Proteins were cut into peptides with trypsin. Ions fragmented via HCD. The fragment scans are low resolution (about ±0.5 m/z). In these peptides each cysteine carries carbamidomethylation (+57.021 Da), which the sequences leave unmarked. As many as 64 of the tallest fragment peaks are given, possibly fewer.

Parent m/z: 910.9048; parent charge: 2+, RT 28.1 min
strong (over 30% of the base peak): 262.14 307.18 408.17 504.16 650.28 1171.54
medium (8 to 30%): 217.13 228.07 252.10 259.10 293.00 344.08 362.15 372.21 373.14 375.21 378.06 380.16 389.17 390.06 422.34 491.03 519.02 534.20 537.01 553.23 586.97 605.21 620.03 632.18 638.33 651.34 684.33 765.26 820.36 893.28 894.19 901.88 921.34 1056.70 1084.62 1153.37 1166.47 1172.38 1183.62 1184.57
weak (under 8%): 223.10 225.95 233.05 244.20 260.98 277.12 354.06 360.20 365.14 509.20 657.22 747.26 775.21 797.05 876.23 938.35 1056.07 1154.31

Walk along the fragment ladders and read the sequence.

The precursor sits at m/z 910.9048 with charge 2+, so the neutral mass is 1819.795 Da.

y series from the C-terminal end, starting value H2O + H+ (19.018):
y2 262.14: +243.12 = possibly D + K/Q, or E + N, or G + W, or R + S
y3 390.06: +127.92 = K/Q
y4 553.23: +163.17 = Y
y5 650.28: +97.05 = P
y6 765.26: +114.98 = D
y7 921.34: +156.08 = R
y8 1084.62: +163.28 = Y
y9 1183.62: +99.00 = V
From the end of the y ladder to the whole peptide (MH+): 637.18 = residues left unassigned

b ladder as read from the N-terminus, with a proton (1.007) as the base:
b2 217.13: +216.12 = possibly D + T, or E + S
b3 380.16: +163.03 = Y
b4 509.20: +129.04 = E
b5 638.33: +129.13 = E
b(n) 1171.54: +533.21 = residues left unassigned

Sequence with mass gaps: [216.12 Da]YEEVYRDPY(K/Q)[243.12 Da].

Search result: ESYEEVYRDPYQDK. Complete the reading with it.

- ES: calculated 216.075, observed 216.12
- DK: calculated 243.122, observed 243.12
The whole peptide comes to 1819.790 Da, against 1819.795 measured.

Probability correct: 99%
Fragment annotation: {"650.28": "y5", "1171.54": "b9", "262.14": "y2", "1172.38": "b9 M+1", "373.14": "y3-NH3", "1084.62": "y8", "390.06": "y3", "901.88": "precursor-H2O(2+)", "372.21": "y3-H2O", "362.15": "b3-H2O", "651.34": "y5 M+1", "765.26": "y6", "553.23": "y4", "1183.62": "y9", "921.34": "y7", "1184.57": "y9 M+1", "1153.37": "b9-H2O", "638.33": "b5", "1166.47": "y9-NH3", "217.13": "b2", "491.03": "b4-H2O", "380.16": "b3", "244.20": "y2-H2O", "509.20": "b4", "747.26": "y6-H2O"}